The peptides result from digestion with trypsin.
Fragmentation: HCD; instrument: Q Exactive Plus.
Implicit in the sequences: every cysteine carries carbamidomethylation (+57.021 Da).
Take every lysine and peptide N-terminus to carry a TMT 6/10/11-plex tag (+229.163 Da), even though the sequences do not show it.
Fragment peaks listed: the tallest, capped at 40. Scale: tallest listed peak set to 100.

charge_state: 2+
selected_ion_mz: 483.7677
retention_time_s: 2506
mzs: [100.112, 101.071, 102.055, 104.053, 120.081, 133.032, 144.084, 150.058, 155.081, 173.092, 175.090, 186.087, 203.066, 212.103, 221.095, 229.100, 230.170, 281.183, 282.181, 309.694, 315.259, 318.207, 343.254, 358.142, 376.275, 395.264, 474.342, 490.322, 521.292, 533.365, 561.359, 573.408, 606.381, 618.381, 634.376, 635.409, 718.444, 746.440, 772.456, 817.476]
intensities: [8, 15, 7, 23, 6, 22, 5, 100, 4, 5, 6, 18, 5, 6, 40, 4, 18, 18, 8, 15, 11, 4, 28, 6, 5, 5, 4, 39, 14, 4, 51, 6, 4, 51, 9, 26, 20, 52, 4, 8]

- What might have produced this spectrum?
  IFAGQAM, probability 0.99

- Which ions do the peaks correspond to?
  101.071 -> imm. Q; 104.053 -> imm. M; 120.081 -> imm. F; 150.058 -> y1+; 186.087 -> internal-GQ; 221.095 -> y2+; 230.170 -> tag ion; 315.259 -> a1+; 343.254 -> b1+; 490.322 -> b2+; 533.365 -> a3+; 561.359 -> b3+; 618.381 -> b4+; 718.444 -> a5+; 746.440 -> b5+; 817.476 -> b6+

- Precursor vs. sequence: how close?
  The m/z should be 483.7676 in theory, so the error is +0.1 ppm.

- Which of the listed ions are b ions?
  b1, b2, b3, b4, b5 and b6.

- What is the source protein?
  Phosphoribosylformylglycinamidine synthase subunit PurL (purL, A0ABX6NF98), residues 955 to 961.

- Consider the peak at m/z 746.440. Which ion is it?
  m/z 746.440 is identified as b5+, representing the first 5 residues (IFAGQ), charge 1+.